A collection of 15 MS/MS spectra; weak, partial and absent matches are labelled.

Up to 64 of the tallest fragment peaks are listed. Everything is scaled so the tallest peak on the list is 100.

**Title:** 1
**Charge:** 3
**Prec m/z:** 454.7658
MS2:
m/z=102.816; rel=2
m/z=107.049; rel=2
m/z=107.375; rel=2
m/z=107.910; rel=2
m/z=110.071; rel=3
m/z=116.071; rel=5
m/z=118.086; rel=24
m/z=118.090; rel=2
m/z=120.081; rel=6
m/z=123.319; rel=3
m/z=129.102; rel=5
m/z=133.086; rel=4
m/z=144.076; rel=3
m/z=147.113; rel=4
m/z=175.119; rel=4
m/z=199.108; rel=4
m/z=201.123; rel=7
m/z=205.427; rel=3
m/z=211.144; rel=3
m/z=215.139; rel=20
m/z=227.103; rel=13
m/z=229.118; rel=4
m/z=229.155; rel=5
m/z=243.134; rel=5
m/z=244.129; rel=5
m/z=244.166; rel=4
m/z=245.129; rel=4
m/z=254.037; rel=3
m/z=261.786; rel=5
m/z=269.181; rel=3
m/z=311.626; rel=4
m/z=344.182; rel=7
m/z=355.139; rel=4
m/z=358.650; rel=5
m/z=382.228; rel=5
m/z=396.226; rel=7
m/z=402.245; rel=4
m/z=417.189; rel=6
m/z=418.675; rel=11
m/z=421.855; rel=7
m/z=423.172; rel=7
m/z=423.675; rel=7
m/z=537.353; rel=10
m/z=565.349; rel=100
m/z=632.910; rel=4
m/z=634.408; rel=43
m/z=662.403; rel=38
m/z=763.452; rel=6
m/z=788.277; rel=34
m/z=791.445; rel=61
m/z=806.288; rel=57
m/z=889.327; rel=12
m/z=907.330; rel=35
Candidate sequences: no reliable match

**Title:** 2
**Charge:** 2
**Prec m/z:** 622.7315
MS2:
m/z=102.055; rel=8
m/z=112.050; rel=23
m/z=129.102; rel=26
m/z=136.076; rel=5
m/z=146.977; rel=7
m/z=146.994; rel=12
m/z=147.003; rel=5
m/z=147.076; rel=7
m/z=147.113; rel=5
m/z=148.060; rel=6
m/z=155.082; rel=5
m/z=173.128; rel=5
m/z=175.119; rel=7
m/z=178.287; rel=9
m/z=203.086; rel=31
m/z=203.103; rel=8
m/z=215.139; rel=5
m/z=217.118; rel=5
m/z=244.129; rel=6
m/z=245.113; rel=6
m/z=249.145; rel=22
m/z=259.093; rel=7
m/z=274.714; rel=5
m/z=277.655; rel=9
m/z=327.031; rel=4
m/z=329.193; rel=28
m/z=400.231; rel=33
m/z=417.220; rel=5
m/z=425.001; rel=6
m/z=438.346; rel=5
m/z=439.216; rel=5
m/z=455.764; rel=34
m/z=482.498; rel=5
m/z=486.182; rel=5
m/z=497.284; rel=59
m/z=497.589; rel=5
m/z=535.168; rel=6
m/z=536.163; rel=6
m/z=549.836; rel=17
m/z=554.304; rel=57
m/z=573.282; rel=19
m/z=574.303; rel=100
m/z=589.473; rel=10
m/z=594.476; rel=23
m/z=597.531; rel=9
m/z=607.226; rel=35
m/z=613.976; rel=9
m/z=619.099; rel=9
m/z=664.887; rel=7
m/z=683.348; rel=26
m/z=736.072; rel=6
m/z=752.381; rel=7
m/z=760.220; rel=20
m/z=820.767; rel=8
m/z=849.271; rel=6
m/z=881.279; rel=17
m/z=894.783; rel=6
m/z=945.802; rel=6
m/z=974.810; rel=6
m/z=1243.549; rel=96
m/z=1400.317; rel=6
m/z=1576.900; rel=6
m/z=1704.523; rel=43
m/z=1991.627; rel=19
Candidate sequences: unidentified

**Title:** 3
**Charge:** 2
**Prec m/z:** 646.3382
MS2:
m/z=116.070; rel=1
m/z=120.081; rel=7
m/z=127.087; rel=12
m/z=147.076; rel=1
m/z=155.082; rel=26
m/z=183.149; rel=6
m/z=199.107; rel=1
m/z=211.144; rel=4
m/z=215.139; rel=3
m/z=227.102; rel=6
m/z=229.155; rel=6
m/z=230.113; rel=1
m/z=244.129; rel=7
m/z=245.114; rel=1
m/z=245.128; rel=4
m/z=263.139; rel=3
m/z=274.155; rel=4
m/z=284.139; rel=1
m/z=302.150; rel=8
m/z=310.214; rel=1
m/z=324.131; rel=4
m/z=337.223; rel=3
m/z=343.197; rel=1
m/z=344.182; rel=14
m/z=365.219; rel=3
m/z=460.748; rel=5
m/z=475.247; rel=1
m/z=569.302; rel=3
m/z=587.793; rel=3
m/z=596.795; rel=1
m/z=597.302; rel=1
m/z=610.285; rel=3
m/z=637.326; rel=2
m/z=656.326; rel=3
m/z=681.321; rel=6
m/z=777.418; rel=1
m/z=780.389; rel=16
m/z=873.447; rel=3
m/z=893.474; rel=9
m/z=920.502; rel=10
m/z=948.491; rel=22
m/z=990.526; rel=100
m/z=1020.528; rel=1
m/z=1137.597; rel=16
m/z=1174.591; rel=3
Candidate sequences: no reliable match

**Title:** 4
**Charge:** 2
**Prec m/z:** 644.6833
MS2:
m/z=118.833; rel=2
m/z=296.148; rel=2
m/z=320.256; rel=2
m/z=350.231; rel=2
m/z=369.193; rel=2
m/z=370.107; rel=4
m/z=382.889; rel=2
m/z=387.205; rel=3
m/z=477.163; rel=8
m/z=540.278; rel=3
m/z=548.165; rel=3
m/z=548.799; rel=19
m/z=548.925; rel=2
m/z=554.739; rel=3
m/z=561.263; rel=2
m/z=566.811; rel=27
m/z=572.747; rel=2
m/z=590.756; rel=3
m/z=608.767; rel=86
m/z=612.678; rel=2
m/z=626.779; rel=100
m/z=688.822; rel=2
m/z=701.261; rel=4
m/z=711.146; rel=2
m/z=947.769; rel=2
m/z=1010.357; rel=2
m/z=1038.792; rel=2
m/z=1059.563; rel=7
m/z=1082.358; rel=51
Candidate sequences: unknown

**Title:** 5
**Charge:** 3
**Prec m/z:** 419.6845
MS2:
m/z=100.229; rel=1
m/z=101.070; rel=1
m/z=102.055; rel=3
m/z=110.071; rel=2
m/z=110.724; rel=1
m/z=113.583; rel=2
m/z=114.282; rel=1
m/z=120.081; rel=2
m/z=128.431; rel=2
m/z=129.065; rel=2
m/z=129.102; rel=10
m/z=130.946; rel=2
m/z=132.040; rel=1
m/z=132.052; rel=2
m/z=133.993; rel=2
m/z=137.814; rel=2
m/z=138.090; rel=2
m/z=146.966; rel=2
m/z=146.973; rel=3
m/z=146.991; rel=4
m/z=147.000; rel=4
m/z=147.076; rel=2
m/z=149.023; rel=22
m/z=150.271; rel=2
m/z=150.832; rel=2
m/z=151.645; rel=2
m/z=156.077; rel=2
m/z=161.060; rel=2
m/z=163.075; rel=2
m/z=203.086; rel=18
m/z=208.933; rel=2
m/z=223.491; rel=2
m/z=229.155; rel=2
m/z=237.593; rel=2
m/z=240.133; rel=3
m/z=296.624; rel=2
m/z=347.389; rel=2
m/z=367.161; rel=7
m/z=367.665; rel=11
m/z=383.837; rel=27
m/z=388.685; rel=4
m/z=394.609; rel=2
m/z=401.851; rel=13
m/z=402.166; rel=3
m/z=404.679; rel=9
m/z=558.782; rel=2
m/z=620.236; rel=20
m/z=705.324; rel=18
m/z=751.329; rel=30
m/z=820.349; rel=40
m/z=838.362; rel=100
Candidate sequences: unassigned

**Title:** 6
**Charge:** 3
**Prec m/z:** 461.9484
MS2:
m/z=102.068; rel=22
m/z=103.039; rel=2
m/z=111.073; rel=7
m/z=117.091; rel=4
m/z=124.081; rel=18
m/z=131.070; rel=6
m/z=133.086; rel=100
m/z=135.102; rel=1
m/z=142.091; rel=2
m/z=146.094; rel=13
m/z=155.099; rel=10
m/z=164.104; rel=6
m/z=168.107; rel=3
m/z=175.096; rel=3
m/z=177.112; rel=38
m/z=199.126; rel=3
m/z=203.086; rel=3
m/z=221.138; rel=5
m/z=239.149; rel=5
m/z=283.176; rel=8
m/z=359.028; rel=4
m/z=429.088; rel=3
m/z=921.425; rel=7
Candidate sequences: not identified

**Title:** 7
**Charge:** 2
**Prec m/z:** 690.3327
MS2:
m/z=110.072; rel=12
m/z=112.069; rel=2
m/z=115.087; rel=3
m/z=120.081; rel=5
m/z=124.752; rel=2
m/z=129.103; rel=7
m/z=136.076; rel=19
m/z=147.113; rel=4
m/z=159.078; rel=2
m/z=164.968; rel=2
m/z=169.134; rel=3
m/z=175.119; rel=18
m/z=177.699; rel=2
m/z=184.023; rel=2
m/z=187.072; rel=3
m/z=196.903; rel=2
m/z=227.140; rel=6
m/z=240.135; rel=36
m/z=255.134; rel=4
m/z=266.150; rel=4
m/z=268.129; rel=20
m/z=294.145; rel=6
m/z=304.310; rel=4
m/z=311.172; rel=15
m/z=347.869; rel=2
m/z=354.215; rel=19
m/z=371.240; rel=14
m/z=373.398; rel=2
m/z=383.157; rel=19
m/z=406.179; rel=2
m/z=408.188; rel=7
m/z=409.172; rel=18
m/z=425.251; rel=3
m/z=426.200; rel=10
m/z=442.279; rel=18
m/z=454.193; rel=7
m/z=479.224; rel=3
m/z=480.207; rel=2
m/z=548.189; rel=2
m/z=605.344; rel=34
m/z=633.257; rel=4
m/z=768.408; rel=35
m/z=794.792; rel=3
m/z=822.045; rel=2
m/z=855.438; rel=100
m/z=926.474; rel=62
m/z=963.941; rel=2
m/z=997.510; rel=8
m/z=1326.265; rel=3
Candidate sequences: unassigned

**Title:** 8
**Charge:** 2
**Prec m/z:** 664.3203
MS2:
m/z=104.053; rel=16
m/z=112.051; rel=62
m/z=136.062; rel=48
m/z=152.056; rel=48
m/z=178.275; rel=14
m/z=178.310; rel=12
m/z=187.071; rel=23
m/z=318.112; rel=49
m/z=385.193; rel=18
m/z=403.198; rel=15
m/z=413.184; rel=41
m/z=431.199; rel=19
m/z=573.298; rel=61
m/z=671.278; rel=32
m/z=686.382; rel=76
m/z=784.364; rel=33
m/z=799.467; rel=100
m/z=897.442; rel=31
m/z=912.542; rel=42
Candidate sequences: {"EGMILLS[Phospho]ELSR": "60%", "EGMILLSELS[Phospho]R": "40%"}
The peaks do not settle the modification site.
Peak identities for the first candidate:
mz,ion
671.278,y(5)
784.364,y(6)
897.442,y(7)
187.071,b(2)
318.112,b(3)
431.199,b(4)
573.298,y(5)-H3PO4
686.382,y(6)-H3PO4
799.467,y(7)-H3PO4
912.542,y(8)-H3PO4
413.184,b(4)-H2O
104.053,immonium M

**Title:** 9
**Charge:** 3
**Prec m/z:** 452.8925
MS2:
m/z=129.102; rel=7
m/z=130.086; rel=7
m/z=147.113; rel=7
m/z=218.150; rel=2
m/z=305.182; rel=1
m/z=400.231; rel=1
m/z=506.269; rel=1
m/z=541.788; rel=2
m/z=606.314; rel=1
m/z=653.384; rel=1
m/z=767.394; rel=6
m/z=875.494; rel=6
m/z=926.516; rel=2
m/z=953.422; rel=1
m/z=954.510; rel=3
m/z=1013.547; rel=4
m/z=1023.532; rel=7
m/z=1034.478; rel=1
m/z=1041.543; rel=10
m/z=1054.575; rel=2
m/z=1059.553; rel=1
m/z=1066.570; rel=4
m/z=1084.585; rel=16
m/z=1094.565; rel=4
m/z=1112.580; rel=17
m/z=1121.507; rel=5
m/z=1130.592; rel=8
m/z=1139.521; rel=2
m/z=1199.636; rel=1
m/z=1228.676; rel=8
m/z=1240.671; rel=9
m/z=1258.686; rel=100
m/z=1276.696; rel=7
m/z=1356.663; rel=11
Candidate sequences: {"RASS[Phospho]LRDSVSAK": "50%", "RAS[Phospho]SLRDSVSAK": "50%"}
The peaks do not settle the modification site.
Peak identities for the first candidate:
mz,ion
147.113,y(1)
218.150,y(2)
305.182,y(3)
606.314,y(6)
875.494,y(8)
953.422,b(8)
1139.521,b(10)
129.102,y(1)-H2O
130.086,y(1)-NH3
653.384,b(6)-H3PO4
954.510,b(9)-H3PO4
1034.478,b(9)-H2O
1041.543,b(10)-H3PO4
1121.507,b(10)-H2O
1112.580,b(11)-H3PO4
1356.663,precursor

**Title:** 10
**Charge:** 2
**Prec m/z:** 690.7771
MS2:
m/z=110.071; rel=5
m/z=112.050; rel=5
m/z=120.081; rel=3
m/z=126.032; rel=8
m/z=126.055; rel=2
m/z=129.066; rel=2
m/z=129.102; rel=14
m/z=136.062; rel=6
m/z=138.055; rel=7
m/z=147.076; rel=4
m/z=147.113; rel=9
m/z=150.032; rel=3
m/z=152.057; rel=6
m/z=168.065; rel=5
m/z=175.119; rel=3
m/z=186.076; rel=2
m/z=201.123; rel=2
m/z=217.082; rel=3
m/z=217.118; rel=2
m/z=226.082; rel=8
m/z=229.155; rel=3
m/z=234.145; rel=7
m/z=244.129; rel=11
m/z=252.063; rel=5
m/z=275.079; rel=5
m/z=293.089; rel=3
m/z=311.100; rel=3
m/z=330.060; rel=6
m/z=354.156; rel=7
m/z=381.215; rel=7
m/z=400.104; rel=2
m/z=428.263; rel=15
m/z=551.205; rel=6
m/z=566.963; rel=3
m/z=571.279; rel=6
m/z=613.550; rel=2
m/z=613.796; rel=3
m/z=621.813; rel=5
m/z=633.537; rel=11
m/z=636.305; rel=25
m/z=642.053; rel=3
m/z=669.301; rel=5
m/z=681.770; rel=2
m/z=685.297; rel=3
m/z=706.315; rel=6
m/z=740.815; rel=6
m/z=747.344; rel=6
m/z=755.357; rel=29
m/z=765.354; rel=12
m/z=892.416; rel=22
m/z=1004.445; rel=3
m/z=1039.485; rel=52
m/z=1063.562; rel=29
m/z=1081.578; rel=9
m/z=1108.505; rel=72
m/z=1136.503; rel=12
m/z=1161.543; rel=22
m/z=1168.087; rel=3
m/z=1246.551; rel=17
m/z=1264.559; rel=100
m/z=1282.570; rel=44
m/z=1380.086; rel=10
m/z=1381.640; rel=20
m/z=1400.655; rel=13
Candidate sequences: {"S[Phospho]SSFHGSTEFSK": "80%", "SSS[Phospho]FHGSTEFSK": "10%", "SS[Phospho]SFHGSTEFSK": "5%"}
The peaks do not settle the modification site.
Peak identities for the first candidate:
mz,ion
147.113,y(1)
234.145,y(2)
381.215,y(3)
755.357,y(7)
892.416,y(8)
1039.485,y(9)
129.102,y(1)-H2O
217.118,y(2)-NH3
1108.505,y(10)-H2O
681.770,precursor-H2O²⁺
110.071,immonium H
120.081,immonium F

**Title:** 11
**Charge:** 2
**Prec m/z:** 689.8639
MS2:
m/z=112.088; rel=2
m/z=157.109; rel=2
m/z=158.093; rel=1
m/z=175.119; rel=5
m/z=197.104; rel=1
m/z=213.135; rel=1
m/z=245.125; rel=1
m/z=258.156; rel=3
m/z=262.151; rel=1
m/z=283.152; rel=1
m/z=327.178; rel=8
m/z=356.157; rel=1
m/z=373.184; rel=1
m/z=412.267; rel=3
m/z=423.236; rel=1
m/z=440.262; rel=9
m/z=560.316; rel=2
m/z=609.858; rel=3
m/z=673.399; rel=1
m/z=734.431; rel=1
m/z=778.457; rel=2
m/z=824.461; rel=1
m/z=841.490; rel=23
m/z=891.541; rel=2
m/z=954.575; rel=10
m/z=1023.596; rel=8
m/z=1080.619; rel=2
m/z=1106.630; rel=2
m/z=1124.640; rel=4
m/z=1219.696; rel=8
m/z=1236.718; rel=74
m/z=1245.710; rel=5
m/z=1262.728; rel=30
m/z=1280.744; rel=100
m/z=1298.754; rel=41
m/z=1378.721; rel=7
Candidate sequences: {"RTS[Phospho]LPALGIQSR": "99%"}
Mass error: +0.2 ppm
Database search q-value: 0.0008
Order not shown by the fragments: R1-T2, P5-A6, G8-Q10
Peak identities:
mz,ion
175.119,y(1)
262.151,y(2)
560.316,y(5)
673.399,y(6)
841.490,y(8)
954.575,y(9)
258.156,b(2)
157.109,y(1)-H2O
158.093,y(1)-NH3
245.125,y(2)-NH3
373.184,y(3)-NH3
824.461,y(8)-NH3
1023.596,y(10)-H3PO4
1124.640,y(11)-H3PO4
327.178,b(3)-H3PO4
440.262,b(4)-H3PO4
778.457,b(8)-H3PO4
891.541,b(9)-H3PO4
1106.630,b(11)-H3PO4
1378.721,precursor
112.088,immonium R-NH3

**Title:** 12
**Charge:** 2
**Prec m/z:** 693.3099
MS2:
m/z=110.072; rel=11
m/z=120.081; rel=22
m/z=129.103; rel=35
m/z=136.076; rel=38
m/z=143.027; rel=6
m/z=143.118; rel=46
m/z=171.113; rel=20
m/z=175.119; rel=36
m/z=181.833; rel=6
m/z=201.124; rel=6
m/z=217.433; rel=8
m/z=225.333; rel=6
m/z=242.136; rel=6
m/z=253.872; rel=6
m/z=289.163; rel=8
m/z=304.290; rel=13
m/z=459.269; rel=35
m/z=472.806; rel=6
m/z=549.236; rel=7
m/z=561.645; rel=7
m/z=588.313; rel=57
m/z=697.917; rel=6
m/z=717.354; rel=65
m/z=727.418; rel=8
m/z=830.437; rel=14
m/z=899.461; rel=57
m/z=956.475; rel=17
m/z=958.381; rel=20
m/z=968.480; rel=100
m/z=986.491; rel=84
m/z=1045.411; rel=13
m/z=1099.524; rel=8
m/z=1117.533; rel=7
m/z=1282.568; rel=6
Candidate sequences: {"GLMSS[Phospho]IEEGLNR": "95%"}
Mass error: -0.4 ppm
Order not shown by the fragments: G1-L2, M3-S5, G9-L10
Peak identities:
mz,ion
175.119,y(1)
289.163,y(2)
459.269,y(4)
588.313,y(5)
717.354,y(6)
830.437,y(7)
171.113,b(2)
899.461,y(8)-H3PO4
986.491,y(9)-H3PO4
1117.533,y(10)-H3PO4
143.118,a(2)

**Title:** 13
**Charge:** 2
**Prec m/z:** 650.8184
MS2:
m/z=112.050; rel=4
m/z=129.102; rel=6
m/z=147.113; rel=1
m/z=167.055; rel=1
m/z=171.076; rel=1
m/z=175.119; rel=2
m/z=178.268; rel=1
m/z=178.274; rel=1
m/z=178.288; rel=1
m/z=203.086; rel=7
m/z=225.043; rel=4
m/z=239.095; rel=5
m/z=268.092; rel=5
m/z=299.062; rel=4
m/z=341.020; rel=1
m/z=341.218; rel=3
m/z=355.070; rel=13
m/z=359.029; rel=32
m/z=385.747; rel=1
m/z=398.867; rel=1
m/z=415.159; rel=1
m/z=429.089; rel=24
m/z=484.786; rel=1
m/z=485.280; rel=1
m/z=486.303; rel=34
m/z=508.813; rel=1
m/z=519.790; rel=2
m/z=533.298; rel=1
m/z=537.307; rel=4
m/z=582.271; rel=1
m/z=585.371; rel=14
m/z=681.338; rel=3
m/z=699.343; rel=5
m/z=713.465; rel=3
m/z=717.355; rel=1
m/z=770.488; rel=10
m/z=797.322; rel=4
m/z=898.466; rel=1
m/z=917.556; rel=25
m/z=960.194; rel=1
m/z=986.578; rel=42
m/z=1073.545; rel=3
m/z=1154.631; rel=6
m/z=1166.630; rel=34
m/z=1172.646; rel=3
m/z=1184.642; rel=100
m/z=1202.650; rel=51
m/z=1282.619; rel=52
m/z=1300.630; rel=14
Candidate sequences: {"ESS[Phospho]FGKVPLTR": "65%", "ES[Phospho]SFGKVPLTR": "35%"}
The peaks do not settle the modification site.
Peak identities for the first candidate:
mz,ion
175.119,y(1)
486.303,y(4)
585.371,y(5)
713.465,y(6)
770.488,y(7)
385.747,y(7)²⁺
917.556,y(8)
986.578,y(9)-H3PO4
537.307,y(10)-H3PO4²⁺
717.355,b(7)-H3PO4
797.322,b(7)-H2O
1300.630,precursor

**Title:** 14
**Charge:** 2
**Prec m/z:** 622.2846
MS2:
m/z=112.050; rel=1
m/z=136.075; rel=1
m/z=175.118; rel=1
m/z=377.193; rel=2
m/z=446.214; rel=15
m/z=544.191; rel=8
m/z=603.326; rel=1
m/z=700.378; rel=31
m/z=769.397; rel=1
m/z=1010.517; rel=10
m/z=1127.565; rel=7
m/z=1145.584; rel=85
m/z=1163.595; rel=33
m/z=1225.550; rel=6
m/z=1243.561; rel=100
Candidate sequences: {"YGRS[Phospho]PPPFSR": "90%"}
Mass error: -0.0 ppm
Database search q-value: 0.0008
Order not shown by the fragments: Y1-R3, P6-S9
Peak identities:
mz,ion
175.118,y(1)
603.326,y(5)
700.378,y(6)
377.193,b(3)
544.191,b(4)
769.397,y(7)-H3PO4
446.214,b(4)-H3PO4
1243.561,precursor
136.075,immonium Y

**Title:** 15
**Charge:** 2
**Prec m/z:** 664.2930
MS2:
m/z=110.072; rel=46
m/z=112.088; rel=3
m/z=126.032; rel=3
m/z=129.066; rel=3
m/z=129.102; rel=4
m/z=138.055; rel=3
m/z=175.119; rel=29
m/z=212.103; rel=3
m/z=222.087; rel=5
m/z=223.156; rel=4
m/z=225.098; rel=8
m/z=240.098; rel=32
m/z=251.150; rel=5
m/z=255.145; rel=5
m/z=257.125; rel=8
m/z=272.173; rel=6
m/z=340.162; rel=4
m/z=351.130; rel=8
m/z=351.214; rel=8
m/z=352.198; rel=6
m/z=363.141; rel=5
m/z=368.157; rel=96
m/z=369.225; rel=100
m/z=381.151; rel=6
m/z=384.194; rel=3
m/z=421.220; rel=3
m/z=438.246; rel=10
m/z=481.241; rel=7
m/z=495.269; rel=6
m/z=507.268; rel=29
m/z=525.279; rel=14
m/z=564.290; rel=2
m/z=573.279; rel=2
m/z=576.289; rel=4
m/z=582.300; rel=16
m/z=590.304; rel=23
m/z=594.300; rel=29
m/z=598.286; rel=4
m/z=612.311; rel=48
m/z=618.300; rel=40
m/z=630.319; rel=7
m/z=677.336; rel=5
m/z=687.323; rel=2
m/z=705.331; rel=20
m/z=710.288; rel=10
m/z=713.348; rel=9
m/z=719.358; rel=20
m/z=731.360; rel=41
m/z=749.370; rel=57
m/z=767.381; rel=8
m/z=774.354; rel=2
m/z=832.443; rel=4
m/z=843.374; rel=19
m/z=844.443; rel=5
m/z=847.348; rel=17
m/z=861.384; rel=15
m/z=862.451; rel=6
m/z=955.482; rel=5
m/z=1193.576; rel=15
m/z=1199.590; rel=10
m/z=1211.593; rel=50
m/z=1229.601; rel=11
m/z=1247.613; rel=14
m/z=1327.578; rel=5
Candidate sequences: {"[Gln->pyro-Glu]-QQQLHSSS[Phospho]PPR": "90%", "[Gln->pyro-Glu]-QQQLHSS[Phospho]SPPR": "10%"}
The peaks do not settle the modification site.
Mass error: -0.2 ppm
Order not shown by the fragments: Q1-Q2, S7-S8
Peak identities for the first candidate:
mz,ion
175.119,y(1)
272.173,y(2)
369.225,y(3)
710.288,y(6)
847.348,y(7)
240.098,b(2)
368.157,b(3)
481.241,b(4)
618.300,b(5)
705.331,b(6)
255.145,y(2)-NH3
351.214,y(3)-H2O
352.198,y(3)-NH3
438.246,y(4)-H3PO4
525.279,y(5)-H3PO4
612.311,y(6)-H3PO4
749.370,y(7)-H3PO4
862.451,y(8)-H3PO4
222.087,b(2)-H2O
351.130,b(3)-NH3
687.323,b(6)-H2O
774.354,b(7)-H2O
861.384,b(8)-H3PO4
212.103,a(2)
340.162,a(3)
590.304,a(5)
677.336,a(6)
1327.578,precursor
223.156,int. LH-CO
225.098,int. HS
251.150,int. LH
257.125,int. QQ
507.268,int. QQLH
110.072,immonium H
112.088,immonium R-NH3

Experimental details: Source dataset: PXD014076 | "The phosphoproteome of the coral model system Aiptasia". Sample organism: Exaiptasia diaphana. Urea lysis, FASP trypsin/Lys-C digestion, high pH reversed-phase fractionation, TiO2 phosphopeptide enrichment, nanoLC on C18 with Q Exactive HF (DDA) or Orbitrap Fusion Lumos (DIA). Cleaved with trypsin. Processing: isotope clusters collapsed and converted to charge 1; other peaks left as measured.